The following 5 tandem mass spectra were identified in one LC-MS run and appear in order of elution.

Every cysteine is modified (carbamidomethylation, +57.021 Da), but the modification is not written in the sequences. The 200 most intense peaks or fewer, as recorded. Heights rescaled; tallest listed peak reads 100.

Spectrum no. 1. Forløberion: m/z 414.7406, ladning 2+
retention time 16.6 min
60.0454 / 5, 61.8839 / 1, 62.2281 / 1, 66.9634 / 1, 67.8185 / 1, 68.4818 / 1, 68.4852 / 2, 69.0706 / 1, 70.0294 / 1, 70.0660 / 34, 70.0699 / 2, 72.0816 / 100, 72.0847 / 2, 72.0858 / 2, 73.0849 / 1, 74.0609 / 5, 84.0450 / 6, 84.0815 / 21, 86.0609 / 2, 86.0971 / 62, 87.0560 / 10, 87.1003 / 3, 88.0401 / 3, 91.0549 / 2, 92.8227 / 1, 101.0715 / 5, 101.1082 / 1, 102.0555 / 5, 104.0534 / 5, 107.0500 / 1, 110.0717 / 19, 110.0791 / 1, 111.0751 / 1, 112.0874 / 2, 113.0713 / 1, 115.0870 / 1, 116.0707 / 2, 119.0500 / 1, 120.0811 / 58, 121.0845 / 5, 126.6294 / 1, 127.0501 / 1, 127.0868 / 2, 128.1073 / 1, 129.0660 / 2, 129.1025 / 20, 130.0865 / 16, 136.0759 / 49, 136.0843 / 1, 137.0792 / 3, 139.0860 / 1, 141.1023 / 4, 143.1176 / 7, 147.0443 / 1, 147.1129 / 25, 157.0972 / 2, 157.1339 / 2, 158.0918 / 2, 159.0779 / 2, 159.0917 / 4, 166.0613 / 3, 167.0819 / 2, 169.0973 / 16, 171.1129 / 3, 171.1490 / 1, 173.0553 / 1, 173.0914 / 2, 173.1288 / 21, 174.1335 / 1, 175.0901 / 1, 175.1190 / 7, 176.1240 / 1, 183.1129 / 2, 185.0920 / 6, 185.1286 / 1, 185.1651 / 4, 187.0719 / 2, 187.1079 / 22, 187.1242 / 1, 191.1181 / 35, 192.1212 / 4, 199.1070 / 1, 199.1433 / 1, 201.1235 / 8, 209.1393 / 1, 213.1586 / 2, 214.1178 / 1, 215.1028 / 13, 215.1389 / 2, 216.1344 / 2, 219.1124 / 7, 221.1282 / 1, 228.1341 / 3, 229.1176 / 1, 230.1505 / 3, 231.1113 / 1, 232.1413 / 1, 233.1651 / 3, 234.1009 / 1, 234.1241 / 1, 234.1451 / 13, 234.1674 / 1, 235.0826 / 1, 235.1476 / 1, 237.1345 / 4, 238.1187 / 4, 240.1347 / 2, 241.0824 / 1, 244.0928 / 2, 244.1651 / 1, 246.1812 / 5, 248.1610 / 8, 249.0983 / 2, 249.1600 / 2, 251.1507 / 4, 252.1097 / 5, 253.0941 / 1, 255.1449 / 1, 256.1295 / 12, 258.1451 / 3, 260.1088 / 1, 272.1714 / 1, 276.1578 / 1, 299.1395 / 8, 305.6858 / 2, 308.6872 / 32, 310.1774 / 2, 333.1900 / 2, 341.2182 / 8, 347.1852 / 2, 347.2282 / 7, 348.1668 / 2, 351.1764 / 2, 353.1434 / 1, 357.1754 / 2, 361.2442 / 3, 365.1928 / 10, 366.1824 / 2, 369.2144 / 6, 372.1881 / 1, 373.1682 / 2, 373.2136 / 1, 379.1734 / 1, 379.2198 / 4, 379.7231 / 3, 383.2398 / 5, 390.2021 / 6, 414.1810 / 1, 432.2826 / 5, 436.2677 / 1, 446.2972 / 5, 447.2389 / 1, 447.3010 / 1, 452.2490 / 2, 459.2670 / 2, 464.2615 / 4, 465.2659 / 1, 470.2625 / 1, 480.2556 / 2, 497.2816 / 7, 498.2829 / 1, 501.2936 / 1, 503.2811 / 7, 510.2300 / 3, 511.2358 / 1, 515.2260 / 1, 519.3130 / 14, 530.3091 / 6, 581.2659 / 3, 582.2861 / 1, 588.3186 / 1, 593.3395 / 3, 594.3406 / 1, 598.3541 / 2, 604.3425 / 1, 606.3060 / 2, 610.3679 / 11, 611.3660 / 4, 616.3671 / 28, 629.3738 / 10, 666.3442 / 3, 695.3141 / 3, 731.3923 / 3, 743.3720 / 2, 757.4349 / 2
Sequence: AFLNHVK
Confidence: 90%
Other candidates: none
Calculated mass: 827.4654 Da
Mass error: +1.5 ppm
Explained intensity: 43%
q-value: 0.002
Peak annotations:
  72.0816 V immonium
  73.0849 V immonium isotope
  84.0815 K-NH3 immonium
  86.0971 L/I immonium
  87.0560 N immonium
  87.1003 L/I immonium isotope
  101.1082 K immonium
  110.0717 H immonium
  111.0751 H immonium isotope
  120.0811 F immonium
  121.0845 F immonium isotope
  129.1025 y1-H2O
  130.0865 y1-NH3
  147.1129 y1
  191.1181 a2
  192.1212 a2 isotope
  219.1124 b2
  246.1812 y2
  305.6858 y5^2+
  351.1764 NHV internal
  365.1928 LNH internal
  379.2198 y6^2+
  379.7231 y6^2+ isotope
  383.2398 y3
  464.2615 LNHV internal
  465.2659 LNHV internal isotope
  480.2556 y4-NH3
  497.2816 y4
  498.2829 y4 isotope
  593.3395 y5-NH3
  594.3406 y5-NH3 isotope
  610.3679 y5
  611.3660 y5 isotope
  757.4349 y6

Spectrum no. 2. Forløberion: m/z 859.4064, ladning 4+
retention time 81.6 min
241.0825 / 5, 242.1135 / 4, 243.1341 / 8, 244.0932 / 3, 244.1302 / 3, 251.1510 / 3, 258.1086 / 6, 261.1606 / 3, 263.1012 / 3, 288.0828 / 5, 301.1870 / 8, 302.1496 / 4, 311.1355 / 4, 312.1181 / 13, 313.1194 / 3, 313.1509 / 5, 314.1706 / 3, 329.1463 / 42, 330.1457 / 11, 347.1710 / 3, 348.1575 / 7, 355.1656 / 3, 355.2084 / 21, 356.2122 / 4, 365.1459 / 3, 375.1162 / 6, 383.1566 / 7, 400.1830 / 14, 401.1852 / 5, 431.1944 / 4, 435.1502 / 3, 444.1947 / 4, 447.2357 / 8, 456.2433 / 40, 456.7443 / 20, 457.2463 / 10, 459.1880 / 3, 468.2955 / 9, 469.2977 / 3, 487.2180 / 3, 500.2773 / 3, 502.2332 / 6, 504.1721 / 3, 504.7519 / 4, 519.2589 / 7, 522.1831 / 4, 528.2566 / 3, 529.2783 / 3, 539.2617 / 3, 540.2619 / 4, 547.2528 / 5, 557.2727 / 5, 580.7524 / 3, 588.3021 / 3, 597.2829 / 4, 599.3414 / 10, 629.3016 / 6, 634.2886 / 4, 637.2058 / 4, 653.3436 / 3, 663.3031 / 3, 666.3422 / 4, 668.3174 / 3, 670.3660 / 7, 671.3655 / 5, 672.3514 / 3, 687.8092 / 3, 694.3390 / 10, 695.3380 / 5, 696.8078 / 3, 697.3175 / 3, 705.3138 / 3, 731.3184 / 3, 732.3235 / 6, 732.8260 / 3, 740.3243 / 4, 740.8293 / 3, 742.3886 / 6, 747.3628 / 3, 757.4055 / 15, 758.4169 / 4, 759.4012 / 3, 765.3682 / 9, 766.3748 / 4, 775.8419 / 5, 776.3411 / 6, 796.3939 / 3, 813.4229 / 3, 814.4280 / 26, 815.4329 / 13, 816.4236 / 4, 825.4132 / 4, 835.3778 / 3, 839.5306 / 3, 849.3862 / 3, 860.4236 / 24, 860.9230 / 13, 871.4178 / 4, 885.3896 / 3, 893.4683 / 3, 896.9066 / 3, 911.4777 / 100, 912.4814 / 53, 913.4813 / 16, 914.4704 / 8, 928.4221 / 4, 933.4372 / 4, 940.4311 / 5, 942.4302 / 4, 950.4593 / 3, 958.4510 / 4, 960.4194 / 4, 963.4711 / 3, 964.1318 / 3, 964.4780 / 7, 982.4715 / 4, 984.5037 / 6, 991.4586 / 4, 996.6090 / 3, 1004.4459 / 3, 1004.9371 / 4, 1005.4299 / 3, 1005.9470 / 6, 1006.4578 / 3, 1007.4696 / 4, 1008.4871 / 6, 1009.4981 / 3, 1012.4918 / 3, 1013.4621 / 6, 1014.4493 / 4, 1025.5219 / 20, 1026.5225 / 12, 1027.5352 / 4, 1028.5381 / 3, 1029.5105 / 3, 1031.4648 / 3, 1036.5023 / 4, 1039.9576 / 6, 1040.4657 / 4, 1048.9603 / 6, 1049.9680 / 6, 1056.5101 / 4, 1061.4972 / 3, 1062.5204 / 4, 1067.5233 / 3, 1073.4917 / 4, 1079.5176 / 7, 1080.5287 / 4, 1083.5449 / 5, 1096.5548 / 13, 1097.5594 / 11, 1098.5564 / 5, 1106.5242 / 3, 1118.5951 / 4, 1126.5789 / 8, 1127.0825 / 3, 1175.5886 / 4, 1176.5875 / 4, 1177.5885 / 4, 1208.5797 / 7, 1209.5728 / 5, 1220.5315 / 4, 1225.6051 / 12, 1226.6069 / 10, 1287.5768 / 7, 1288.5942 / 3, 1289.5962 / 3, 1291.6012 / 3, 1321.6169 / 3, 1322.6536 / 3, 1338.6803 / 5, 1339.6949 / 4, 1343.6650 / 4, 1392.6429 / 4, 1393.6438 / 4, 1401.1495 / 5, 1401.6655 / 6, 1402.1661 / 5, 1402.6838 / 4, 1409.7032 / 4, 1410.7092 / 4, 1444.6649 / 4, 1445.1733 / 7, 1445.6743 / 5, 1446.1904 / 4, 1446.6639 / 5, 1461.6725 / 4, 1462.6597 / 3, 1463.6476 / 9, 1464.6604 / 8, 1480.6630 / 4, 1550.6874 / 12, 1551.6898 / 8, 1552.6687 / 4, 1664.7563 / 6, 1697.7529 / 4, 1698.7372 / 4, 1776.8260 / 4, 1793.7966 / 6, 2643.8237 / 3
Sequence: AQEAFSN(deam)GDFDTALTHFTAAIEANPGSAMLHAK
Confidence: 90%
Other candidates: none
Calculated mass: 3433.5885 Da
Mass error: +2.3 ppm
Explained intensity: 59%
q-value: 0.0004
Peak annotations:
  242.1135 PGS internal
  243.1341 IE internal
  244.1302 TAA internal
  251.1510 LH internal
  258.1086 QE internal
  263.1012 DF internal
  288.0828 N(deam)GD internal
  311.1355 b3-H2O
  312.1181 b3-NH3
  313.1194 b3-NH3 isotope
  313.1509 PGSA internal
  314.1706 AIE internal
  329.1463 b3
  330.1457 EAF-H2O internal
  348.1575 EAF internal
  355.2084 y3
  356.2122 y3 isotope
  375.1162 SN(deam)GD internal
  383.1566 b4-NH3
  400.1830 b4
  401.1852 b4 isotope
  435.1502 N(deam)GDF internal
  444.1947 PGSAM internal
  447.2357 y9-H2O^2+
  456.2433 y9^2+
  456.7443 y9^2+ isotope
  457.2463 y9^2+ 2nd isotope
  468.2955 y4
  469.2977 y4 isotope
  504.7519 y10-NH3^2+
  519.2589 a5
  540.2619 y11-NH3^2+
  547.2528 b5
  557.2727 PGSAML internal
  599.3414 y5
  634.2886 b6
  653.3436 y6-NH3
  670.3660 y6
  671.3655 y6 isotope
  757.4055 y7
  814.4280 y8
  815.4329 y8 isotope
  893.4683 y9-H2O
  911.4777 y9
  912.4814 y9 isotope
  913.4813 y9 2nd isotope
  963.4711 y28^3+
  1004.4459 b19-H2O^2+
  1008.4871 y10-NH3
  1009.4981 y10-NH3 isotope
  1012.4918 y29^3+
  1013.4621 b19^2+
  1025.5219 y10
  1026.5225 y10 isotope
  1039.9576 b20-H2O^2+
  1040.4657 b20-H2O^2+ isotope
  1048.9603 b20^2+
  1067.5233 y21-NH3^2+
  1079.5176 y11-NH3
  1080.5287 y11-NH3 isotope
  1096.5548 y11
  1097.5594 y11 isotope
  1098.5564 y11 2nd isotope
  1126.5789 y22^2+
  1127.0825 y22^2+ isotope
  1175.5886 y23-NH3^2+
  1208.5797 y12-NH3
  1209.5728 y12-NH3 isotope
  1225.6051 y12
  1226.6069 y12 isotope
  1338.6803 y13
  1339.6949 y13 isotope
  1343.6650 y26^2+
  1392.6429 y27-NH3^2+
  1401.1495 y27^2+
  1409.7032 y14
  1410.7092 y14 isotope
  1444.6649 y28^2+
  1445.1733 y28^2+ isotope
  1445.6743 y28^2+ 2nd isotope
  1552.6687 b15-NH3

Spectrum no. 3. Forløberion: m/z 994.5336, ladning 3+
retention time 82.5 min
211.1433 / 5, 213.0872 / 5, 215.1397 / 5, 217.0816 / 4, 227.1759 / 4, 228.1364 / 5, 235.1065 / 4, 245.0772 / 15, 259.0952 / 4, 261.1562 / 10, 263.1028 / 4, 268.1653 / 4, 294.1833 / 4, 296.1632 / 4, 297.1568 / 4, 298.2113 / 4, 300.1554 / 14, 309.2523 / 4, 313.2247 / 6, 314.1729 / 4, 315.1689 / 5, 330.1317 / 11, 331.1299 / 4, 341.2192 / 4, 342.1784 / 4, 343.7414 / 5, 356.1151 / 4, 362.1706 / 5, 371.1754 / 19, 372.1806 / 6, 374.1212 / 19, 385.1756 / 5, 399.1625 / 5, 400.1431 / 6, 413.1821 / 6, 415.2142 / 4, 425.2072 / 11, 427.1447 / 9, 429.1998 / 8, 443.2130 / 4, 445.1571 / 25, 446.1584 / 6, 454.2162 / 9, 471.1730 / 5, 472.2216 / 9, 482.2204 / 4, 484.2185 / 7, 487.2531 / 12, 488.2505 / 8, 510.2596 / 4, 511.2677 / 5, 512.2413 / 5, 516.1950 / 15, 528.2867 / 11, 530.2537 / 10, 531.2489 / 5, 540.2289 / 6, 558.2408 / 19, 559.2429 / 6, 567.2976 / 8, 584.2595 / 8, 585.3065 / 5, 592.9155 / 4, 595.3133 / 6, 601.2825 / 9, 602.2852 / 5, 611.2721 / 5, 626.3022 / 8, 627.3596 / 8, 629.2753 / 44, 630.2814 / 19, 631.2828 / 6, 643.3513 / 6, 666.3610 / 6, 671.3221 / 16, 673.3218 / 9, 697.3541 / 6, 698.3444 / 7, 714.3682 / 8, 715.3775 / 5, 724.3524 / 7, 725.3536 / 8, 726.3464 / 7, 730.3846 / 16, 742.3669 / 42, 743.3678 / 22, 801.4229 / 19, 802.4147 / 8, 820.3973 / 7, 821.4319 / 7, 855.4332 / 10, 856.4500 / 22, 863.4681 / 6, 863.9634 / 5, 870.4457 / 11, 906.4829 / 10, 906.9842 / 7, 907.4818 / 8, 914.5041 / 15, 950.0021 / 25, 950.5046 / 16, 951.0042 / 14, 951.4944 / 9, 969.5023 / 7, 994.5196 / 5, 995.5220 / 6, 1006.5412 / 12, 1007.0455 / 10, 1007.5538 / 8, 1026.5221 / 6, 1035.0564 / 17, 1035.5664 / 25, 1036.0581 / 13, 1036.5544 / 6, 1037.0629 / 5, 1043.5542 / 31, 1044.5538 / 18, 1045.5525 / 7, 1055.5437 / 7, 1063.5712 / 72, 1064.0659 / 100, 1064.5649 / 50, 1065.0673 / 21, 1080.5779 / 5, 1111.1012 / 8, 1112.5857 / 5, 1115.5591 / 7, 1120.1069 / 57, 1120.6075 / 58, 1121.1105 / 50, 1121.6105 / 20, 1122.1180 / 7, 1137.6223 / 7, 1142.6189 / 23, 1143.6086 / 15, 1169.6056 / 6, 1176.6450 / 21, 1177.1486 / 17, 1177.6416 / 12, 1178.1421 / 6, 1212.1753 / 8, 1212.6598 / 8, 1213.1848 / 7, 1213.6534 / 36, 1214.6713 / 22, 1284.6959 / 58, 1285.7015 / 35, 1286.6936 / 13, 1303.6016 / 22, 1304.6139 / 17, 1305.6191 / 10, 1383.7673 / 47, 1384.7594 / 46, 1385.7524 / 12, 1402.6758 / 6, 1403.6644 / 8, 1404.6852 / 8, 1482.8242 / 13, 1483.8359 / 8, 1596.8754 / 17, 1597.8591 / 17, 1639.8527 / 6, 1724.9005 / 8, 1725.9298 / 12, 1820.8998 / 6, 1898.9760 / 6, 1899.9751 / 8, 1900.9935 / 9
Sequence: LADEEAILGGISSGANVVAAVELASRPENK at M+1
Confidence: 99%
Other candidates: none
Calculated mass: 2979.5513 Da
Explained intensity: 70%
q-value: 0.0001
Peak annotations:
  217.0816 DE-CO internal
  227.1759 IL internal
  228.1364 LGG internal
  245.0772 DE internal
  259.0952 EE internal
  261.1562 y2
  296.1632 EAI-H2O internal
  298.2113 AIL internal
  300.1554 b3
  314.1729 EAI internal
  315.1689 GGIS internal
  330.1317 EEA internal
  341.2192 ILGG internal
  342.1784 GANV internal
  374.1212 DEE internal
  429.1998 b4
  443.2130 EEAI internal
  445.1571 ADEE internal
  446.1584 ADEE internal isotope
  487.2531 y4
  540.2289 b5-H2O
  558.2408 b5
  559.2429 b5 isotope
  601.2825 a6
  602.2852 a6 isotope
  611.2721 b6-H2O
  629.2753 b6
  630.2814 b6 isotope
  631.2828 b6 2nd isotope
  643.3513 y5
  714.3682 a7
  715.3775 a7 isotope
  724.3524 b7-H2O
  725.3536 b7-H2O isotope
  730.3846 y6
  742.3669 b7
  743.3678 b7 isotope
  801.4229 y7
  855.4332 b8
  906.4829 y18^2+
  906.9842 y18^2+ isotope
  907.4818 y18^2+ 2nd isotope
  914.5041 y8
  950.0021 y19^2+
  950.5046 y19^2+ isotope
  951.0042 y19^2+ 2nd isotope
  951.4944 b10-H2O
  969.5023 b10
  1006.5412 y20^2+
  1007.0455 y20^2+ isotope
  1007.5538 y20^2+ 2nd isotope
  1026.5221 y9-NH3
  1035.0564 y21^2+
  1035.5664 y21^2+ isotope
  1043.5542 y9
  1044.5538 y9 isotope
  1045.5525 y9 2nd isotope
  1063.5712 y22^2+
  1064.0659 y22^2+ isotope
  1064.5649 y22^2+ 2nd isotope
  1065.0673 y22^2+ 3rd isotope
  1111.1012 y23-H2O^2+
  1120.1069 y23^2+
  1120.6075 y23^2+ isotope
  1121.1105 y23^2+ 2nd isotope
  1121.6105 y23^2+ 3rd isotope
  1142.6189 y10
  1169.6056 b12
  1176.6450 y24^2+
  1177.1486 y24^2+ isotope
  1177.6416 y24^2+ 2nd isotope
  1178.1421 y24^2+ 3rd isotope
  1212.1753 y25^2+
  1213.6534 y11
  1284.6959 y12
  1285.7015 y12 isotope
  1286.6936 y12 2nd isotope
  1383.7673 y13
  1384.7594 y13 isotope
  1385.7524 y13 2nd isotope
  1482.8242 y14
  1483.8359 y14 isotope
  1596.8754 y15
  1898.9760 y19
  1899.9751 y19 isotope
  1900.9935 y19 2nd isotope

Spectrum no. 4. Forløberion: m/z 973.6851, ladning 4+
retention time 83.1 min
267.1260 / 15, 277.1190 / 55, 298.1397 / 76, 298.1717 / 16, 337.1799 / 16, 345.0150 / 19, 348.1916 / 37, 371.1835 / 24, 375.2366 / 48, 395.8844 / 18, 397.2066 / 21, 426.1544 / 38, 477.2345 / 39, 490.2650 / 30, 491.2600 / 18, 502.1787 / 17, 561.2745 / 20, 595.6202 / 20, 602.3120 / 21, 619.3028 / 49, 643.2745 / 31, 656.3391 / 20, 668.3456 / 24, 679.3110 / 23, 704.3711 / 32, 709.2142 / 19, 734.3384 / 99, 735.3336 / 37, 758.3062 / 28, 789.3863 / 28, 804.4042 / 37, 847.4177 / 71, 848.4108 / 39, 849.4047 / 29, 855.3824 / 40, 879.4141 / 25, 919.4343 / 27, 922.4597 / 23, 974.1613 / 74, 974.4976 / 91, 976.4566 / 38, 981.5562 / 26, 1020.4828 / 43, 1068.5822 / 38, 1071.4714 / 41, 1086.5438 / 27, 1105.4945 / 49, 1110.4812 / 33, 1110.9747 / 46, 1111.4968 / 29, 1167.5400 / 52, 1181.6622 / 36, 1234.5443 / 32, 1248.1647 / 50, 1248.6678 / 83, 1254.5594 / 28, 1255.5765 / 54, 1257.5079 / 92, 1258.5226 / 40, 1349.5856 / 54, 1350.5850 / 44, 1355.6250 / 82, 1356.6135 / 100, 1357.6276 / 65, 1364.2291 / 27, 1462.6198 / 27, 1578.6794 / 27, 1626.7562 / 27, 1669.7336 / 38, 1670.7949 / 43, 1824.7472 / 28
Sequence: SHTAEDTLTDEGVVDVPEAVMDDIDEEELDEDISR at M+3
Confidence: 90%
Other candidates: none
Calculated mass: 3887.6902 Da
Explained intensity: 39%
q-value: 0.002
Peak annotations:
  298.1397 PEA internal
  375.2366 y3
  397.2066 VPEA internal
  490.2650 y4
  619.3028 y5
  643.2745 PEAVMD internal
  734.3384 y6
  847.4177 y7
  855.3824 b8
  976.4566 y8
  1071.4714 b10
  1105.4945 y9
  1110.4812 y19^2+
  1110.9747 y19^2+ isotope
  1234.5443 y10
  1257.5079 b12
  1349.5856 y11
  1350.5850 y11 isotope
  1356.6135 b13
  1357.6276 b13 isotope
  1669.7336 b16

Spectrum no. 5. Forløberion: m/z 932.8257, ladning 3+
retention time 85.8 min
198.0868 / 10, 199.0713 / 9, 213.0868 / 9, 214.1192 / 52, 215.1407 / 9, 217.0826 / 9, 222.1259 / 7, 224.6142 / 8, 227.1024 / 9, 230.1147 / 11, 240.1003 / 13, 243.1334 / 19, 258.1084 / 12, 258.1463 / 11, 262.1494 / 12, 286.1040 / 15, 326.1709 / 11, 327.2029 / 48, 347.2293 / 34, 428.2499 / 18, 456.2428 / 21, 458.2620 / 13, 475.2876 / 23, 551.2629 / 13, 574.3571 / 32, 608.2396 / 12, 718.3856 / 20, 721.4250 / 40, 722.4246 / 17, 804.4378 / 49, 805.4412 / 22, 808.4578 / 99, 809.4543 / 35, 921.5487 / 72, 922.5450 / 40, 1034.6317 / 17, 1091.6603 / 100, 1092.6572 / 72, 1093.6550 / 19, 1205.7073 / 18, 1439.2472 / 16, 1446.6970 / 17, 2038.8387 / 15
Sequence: NVLETQSVDGGSTSDTIGLISFVQSLK at M+1
Confidence: 90%
Other candidates: none
Calculated mass: 2794.4236 Da
Explained intensity: 56%
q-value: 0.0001
Peak annotations:
  199.0713 DT-H2O internal
  214.1192 b2
  215.1407 TI internal
  217.0826 DT internal
  230.1147 TQ internal
  243.1334 LE internal
  327.2029 b3
  347.2293 y3
  428.2499 a4
  456.2428 b4
  458.2620 y4-NH3
  475.2876 y4
  574.3571 y5
  721.4250 y6
  722.4246 y6 isotope
  808.4578 y7
  809.4543 y7 isotope
  921.5487 y8
  922.5450 y8 isotope
  1034.6317 y9

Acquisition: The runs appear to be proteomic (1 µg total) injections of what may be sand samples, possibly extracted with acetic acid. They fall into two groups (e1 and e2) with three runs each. Digestion protease: trypsin. Precursor fragmentation: HCD.